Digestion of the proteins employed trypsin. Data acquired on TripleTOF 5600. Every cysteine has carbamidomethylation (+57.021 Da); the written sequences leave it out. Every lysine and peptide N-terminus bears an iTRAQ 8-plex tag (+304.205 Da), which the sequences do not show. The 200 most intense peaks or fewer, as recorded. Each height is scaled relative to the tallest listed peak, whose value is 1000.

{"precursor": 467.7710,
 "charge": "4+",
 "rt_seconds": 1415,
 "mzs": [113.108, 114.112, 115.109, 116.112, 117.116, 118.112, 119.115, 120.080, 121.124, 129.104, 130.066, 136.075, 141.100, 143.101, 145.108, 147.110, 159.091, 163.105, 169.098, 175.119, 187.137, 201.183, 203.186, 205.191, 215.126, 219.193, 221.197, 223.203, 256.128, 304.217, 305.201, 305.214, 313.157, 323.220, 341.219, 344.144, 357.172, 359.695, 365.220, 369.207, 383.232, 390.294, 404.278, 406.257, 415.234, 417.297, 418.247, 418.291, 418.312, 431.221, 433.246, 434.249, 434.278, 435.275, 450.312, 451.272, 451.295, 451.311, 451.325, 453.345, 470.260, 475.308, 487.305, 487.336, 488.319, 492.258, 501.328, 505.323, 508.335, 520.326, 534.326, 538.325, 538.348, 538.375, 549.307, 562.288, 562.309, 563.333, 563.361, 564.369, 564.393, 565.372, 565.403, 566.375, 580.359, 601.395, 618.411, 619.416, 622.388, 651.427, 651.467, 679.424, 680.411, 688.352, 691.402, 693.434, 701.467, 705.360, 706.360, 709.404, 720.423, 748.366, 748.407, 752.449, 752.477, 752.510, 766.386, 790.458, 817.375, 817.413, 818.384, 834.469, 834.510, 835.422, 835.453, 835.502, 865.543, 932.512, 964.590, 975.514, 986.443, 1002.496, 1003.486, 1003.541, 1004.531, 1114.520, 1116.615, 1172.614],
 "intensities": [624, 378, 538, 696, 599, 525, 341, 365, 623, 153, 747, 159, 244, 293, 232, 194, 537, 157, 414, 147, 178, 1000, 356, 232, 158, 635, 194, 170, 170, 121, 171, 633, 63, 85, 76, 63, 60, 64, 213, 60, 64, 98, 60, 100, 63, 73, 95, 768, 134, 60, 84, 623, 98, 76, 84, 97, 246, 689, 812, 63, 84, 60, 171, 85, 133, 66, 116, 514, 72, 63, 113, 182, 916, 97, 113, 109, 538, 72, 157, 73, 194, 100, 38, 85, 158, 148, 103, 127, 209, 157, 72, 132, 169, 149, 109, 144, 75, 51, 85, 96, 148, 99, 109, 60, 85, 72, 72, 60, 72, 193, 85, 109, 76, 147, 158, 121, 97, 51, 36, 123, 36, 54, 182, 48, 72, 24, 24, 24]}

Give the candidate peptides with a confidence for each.
EQWSPALTISK
How sure: 99%

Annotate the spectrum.
y2 538.35, reporter ion 116.11, y1 451.31, reporter ion 113.11, b1 434.25, reporter ion 117.12, reporter ion 115.11, b2 562.31, imm. W 159.09, reporter ion 118.11, reporter ion 114.11, reporter ion 119.12, b4-H2O 817.41, internal SPA 256.13, y3 651.43, b4 835.42, a2 534.33, b3 748.41, a1 406.26, y5 865.54, y10-NH3++ 709.40, y4 752.48, b4-NH3 818.38, y7-H2O++ 508.34, y2-H2O 520.33, internal SPAL 369.21